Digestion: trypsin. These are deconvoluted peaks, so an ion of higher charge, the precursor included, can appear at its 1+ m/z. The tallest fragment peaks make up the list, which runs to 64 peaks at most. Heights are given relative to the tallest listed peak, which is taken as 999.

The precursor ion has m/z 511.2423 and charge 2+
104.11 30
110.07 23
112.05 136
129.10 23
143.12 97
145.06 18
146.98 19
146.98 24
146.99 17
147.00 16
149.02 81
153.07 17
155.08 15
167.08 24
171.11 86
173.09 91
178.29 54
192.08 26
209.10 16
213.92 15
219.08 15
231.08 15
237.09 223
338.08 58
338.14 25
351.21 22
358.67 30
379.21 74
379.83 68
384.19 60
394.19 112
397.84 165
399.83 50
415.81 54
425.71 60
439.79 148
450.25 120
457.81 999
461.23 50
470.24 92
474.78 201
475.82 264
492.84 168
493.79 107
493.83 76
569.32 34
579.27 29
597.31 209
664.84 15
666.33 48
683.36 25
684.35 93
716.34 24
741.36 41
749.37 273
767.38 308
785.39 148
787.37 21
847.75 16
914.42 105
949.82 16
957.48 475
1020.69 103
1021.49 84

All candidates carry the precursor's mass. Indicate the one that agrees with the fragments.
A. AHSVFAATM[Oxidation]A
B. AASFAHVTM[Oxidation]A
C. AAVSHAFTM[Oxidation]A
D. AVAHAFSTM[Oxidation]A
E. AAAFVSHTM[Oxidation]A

Final answer: D, AVAHAFSTM[Oxidation]A.

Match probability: 99%
Annotated peaks: 110.07 H immonium | 143.12 a2 | 171.11 b2 | 173.09 y2-CH4SO | 219.08 y2-H2O | 237.09 y2 | 338.14 y3 | 351.21 a4 | 379.21 b4 | 384.19 b8-H2O^2+ | 450.25 b5 | 569.32 a6 | 597.31 b6 | 666.33 b7-H2O | 684.35 b7 | 716.34 y7-CH4SO | 767.38 b8-H2O | 785.39 b8 | 787.37 y8-CH4SO | 914.42 b9-H2O